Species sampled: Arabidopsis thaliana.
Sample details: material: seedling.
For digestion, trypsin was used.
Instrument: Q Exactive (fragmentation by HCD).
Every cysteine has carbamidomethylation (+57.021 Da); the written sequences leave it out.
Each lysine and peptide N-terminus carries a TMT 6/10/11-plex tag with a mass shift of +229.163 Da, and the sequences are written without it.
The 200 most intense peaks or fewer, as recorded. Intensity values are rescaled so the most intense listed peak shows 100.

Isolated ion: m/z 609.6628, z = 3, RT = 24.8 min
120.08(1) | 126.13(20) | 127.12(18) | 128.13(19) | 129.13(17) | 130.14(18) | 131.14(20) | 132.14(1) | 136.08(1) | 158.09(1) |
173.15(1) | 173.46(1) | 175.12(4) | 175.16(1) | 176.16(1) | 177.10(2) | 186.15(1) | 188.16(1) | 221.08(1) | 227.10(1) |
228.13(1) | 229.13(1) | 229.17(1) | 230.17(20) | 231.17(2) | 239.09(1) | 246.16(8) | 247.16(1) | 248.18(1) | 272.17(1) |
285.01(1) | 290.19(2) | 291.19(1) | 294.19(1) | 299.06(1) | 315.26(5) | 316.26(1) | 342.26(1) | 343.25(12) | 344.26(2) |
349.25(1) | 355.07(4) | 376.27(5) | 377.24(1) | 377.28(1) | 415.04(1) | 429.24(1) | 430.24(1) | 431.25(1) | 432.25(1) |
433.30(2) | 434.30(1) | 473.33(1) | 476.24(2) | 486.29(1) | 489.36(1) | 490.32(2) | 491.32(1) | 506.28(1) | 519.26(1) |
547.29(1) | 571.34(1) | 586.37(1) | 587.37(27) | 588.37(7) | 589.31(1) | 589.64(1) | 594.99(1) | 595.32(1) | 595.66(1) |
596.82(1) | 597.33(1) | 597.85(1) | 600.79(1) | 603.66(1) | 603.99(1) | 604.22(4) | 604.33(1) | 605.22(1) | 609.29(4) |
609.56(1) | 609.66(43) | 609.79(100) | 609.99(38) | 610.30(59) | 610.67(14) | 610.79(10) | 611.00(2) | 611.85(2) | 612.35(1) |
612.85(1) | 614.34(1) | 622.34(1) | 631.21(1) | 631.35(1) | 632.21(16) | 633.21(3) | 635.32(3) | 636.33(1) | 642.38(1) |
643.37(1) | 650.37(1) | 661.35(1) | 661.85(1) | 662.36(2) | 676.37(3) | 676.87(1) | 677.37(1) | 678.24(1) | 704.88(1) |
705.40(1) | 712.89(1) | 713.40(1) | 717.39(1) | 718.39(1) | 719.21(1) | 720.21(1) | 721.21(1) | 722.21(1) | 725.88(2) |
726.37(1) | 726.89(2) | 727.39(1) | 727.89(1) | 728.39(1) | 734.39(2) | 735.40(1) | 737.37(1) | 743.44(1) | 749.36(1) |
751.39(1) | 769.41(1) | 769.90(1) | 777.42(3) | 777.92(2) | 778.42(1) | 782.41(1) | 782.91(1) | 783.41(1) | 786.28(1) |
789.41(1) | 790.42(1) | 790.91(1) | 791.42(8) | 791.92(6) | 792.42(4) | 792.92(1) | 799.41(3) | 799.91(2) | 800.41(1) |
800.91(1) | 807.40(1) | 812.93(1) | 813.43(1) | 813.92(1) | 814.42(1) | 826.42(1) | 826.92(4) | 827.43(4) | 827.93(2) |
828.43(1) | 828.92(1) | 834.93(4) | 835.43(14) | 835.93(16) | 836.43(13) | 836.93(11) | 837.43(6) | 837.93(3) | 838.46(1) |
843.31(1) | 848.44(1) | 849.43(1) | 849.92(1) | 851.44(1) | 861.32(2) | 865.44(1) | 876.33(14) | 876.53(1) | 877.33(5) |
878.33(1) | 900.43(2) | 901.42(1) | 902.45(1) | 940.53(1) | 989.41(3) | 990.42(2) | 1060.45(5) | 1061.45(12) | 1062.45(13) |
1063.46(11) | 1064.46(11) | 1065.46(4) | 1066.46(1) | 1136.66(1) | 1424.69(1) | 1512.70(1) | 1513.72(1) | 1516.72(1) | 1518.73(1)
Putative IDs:
- FEEVMKETEAR [confident]
Modified residues: only the fixed ones
Precursor mass error: +0.9 ppm
Explained intensity: 32%
Cleavages seen: 10 of 10
Observed mass: 1825.967 Da
Marked peaks: 609.66 prec+++ | 126.13 tag reporter | 131.14 tag reporter | 230.17 tag ion | 128.13 tag reporter | 130.14 tag reporter | 127.12 tag reporter | 129.13 tag reporter | 246.16 y2 | 791.42 b9++ | 791.92 b9++ iso1 | 837.43 a5 | 175.12 y1 | 827.43 b10++ iso1 | 792.42 b9++ iso2 | 826.92 b10++ | 676.37 b7++ | 635.32 b3 | 726.89 b8++ | 611.85 b6++ | 734.39 b4 | 231.17 tag ion iso1 | 476.24 y4 | 725.88 y10++ | 676.87 b7++ iso1 | 506.28 b2 | 792.92 b9++ iso3 | 596.82 y8++ | 229.13 y2-NH3 | 120.08 Imm-F | 603.66 prec-H2O+++ | 727.39 b8++ iso1 | 612.35 b6++ iso1 | 865.44 b5 | 158.09 y1-NH3 | 597.33 y8++ iso1 | 677.37 b7++ iso2 | 377.24 b1 | 661.35 y9++ | 727.89 b8++ iso2 | 636.33 b3 iso1 | 132.14 tag reporter iso1 | 247.16 y2 iso1 | 604.33 prec-H2O+++ iso2 | 661.85 y9++ iso1 | 735.40 b4 iso1 | 782.41 b9-H2O++ | 612.85 b6++ iso2 | 349.25 a1 | 547.29 y7++ | 782.91 b9-H2O++ iso1 | 783.41 b9-H2O++ iso2 | 603.99 prec-H2O+++ iso1 | 728.39 b8++ iso3